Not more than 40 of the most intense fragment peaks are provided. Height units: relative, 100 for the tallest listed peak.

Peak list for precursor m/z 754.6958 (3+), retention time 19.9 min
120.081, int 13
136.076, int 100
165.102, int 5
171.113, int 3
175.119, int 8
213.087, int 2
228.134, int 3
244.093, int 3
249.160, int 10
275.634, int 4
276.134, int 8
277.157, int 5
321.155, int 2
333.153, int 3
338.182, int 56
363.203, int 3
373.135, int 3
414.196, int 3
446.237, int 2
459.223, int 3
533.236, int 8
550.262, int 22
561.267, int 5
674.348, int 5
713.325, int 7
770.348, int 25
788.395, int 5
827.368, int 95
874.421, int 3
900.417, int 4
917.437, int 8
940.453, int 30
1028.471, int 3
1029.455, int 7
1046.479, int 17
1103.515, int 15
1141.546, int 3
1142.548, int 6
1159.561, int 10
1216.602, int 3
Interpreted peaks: immonium F 120.081, immonium Y 136.076, internal GL 171.113, y1 175.119, internal PD 213.087, internal LN 228.134, internal NE 244.093, internal LY-28 249.160, y4^2+ 275.634, b2 276.134, internal LY 277.157, y2-17 321.155, b3 333.153, y2 338.182, internal NEE 373.135, internal QGLD 414.196, b4 446.237, y4-17 533.236, y4 550.262, b5 561.267, b6 674.348, y5 713.325, y6 770.348, b7 788.395, y7 827.368, b8-17 900.417, b8 917.437, y8 940.453, b9-18 1028.471, b9-17 1029.455, b9 1046.479, y9 1103.515, b10-18 1141.546, b10 1159.561, y10 1216.602
Rank 1: FQGLDLNEELYLGGYPDYR
Probability correct: 0.99
Mods: none
Formula: C104H148N24O33
Monoisotopic mass: 2261.0641 Da
Bonds covered: 16 of 18
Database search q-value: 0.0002
Neutral mass: 2261.066 Da
Residues the ladder does not order: F1-Q2, P16-D17

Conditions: Sample conditions: strain: H9c2. The proteins underwent trypsin digestion. These are HCD spectra.